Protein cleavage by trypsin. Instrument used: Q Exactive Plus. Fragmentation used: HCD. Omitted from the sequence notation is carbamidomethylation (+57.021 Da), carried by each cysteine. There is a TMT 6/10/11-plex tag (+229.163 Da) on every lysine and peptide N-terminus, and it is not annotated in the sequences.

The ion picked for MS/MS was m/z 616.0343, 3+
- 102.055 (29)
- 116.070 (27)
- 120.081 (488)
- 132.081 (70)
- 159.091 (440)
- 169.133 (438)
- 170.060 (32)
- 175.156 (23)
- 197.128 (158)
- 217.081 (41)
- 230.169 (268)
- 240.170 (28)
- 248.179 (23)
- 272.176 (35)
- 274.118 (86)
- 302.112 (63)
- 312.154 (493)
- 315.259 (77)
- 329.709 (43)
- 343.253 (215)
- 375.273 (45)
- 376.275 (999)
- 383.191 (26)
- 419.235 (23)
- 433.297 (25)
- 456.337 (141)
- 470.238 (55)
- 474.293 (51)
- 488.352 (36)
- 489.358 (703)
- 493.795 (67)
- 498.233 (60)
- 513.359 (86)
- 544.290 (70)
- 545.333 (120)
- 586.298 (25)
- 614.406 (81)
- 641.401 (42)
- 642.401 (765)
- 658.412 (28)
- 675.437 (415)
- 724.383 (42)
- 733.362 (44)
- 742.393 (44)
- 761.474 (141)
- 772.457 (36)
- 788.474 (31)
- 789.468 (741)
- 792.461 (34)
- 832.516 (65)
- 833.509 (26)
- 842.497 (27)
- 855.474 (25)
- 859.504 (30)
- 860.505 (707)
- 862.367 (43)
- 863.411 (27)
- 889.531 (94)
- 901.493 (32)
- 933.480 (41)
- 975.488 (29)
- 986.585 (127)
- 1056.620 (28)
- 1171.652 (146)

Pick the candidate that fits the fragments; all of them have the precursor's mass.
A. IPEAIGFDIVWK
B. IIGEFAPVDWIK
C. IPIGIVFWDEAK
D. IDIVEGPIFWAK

Choose B, IIGEFAPVDWIK. b and y ions matched in the spectrum: 3 for A, 14 for B, 2 for C and 2 for D.

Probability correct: 99%
Peak annotations:
* 376.28 = y1
* 489.36 = y2
* 675.44 = y3
* 889.53 = y5
* 986.59 = y6
* 493.80 = y6^2
* 343.25 = b1
* 456.34 = b2
* 513.36 = b3
* 642.40 = b4
* 789.47 = b5
* 860.51 = b6
* 1056.62 = b8
* 1171.65 = b9
* 658.41 = y3-NH3
* 329.71 = y3-NH3^2
* 772.46 = y4-H2O
* 842.50 = b6-H2O
* 315.26 = a1
* 614.41 = a4
* 761.47 = a5
* 832.52 = a6
* 169.13 = int. PV-CO
* 197.13 = int. PV
* 274.12 = int. DW-CO
* 302.11 = int. DW
* 312.15 = int. PVD
* 383.19 = int. APVD
* 498.23 = int. PVDW
* 102.06 = Imm-E
* 120.08 = Imm-F
* 159.09 = Imm-W
* 230.17 = tag ion